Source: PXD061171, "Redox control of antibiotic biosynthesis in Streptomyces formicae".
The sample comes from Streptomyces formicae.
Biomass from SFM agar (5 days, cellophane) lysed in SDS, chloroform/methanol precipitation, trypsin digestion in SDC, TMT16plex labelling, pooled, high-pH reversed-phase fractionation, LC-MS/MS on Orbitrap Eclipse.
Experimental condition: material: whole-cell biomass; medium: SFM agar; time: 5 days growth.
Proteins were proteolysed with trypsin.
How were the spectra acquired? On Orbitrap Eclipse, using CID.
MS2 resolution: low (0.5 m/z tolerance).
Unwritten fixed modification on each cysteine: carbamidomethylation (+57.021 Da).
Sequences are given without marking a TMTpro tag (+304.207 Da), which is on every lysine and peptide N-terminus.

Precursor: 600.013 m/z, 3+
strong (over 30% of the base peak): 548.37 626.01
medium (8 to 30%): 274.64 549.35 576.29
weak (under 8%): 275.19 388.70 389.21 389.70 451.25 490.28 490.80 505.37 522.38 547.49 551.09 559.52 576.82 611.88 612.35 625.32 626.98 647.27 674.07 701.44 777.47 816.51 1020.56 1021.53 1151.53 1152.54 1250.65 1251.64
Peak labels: 451.25 y1 | 548.37 y2 | 274.64 y2^2+ | 505.37 b2 | 701.44 b4 | 816.51 b5 | 490.28 b6^2+ | 1151.53 b8 | 576.29 b8^2+ | 1250.65 b9 | 626.01 b9^2+ | 1152.54 b8 13C | 1251.64 b9 13C
Peptide call: TVPVDYDGVPK (prob. 0.99)
Modifications: only the fixed ones
Molecular formula: C70[13C]14H134N14[15N]4O24
Bonds covered: 7 of 10
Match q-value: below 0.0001
From protein: Dihydrolipoyl dehydrogenase (KY5_2165, A0A291Q6R6)
Protein positions: 333-343
Species: Streptomyces formicae
Measured neutral mass: 1797.017 Da
Stretches of unproven order: T1-V2, P3-V4, D7-G8